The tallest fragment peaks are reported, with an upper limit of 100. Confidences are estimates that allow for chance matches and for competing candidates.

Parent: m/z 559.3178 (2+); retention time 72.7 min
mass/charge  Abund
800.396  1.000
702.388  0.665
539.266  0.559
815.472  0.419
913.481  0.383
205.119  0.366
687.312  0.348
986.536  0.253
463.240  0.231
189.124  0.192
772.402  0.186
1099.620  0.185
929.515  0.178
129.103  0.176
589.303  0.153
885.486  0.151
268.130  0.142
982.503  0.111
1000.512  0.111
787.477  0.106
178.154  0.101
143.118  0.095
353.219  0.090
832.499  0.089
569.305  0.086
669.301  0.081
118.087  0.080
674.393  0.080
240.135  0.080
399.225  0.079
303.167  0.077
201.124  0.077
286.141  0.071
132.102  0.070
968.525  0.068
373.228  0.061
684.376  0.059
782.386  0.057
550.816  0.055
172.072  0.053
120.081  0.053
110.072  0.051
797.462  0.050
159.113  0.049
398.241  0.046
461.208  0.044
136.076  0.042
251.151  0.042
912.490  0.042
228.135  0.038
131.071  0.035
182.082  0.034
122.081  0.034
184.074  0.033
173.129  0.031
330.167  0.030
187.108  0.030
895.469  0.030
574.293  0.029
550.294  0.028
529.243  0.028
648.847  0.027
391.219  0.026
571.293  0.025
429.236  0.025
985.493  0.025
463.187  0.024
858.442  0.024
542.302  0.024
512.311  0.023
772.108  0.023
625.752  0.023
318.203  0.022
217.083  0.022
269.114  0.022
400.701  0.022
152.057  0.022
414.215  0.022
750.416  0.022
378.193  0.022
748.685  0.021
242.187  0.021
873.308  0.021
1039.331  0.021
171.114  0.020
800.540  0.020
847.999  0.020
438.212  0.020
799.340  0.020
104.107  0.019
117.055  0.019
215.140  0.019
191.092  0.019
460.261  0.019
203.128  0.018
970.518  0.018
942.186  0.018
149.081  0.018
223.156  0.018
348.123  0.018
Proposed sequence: KLMSEILNGI
Confidence in the match: 99%
Modified residues: none
Mass error: -0.2 ppm
Explained intensity: 32%
Backbone bonds with an ion: 8 of 9
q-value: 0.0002
Precursor neutral mass: 1116.621 Da
Order not shown by the fragments: K1-L2
Ions assigned: 132.10 y(1)+ | 171.11 y(2)-H2O+ | 189.12 y(2)+ | 242.19 b(2)+ | 286.14 y(3)-NH3+ | 303.17 y(3)+ | 330.17 SEI internal | 348.12 MSE internal | 373.23 b(3)+ | 398.24 y(4)-H2O+ | 399.23 y(4)-NH3+ | 460.26 b(4)+ | 461.21 LMSE internal | 512.31 y(5)-NH3+ | 571.29 b(5)-H2O+ | 589.30 b(5)+ | 674.39 a(6)+ | 684.38 b(6)-H2O+ | 702.39 b(6)+ | 787.48 a(7)+ | 797.46 b(7)-H2O+ | 815.47 b(7)+ | 858.44 y(8)-H2O+ | 912.49 b(8)-NH3+ | 929.52 b(8)+ | 968.53 b(9)-H2O+ | 986.54 b(9)+

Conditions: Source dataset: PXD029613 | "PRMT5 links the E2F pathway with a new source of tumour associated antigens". Origin (species): Homo sapiens. Proteolytic digestion was not part of the sample preparation. MS/MS acquired on Orbitrap Fusion Lumos.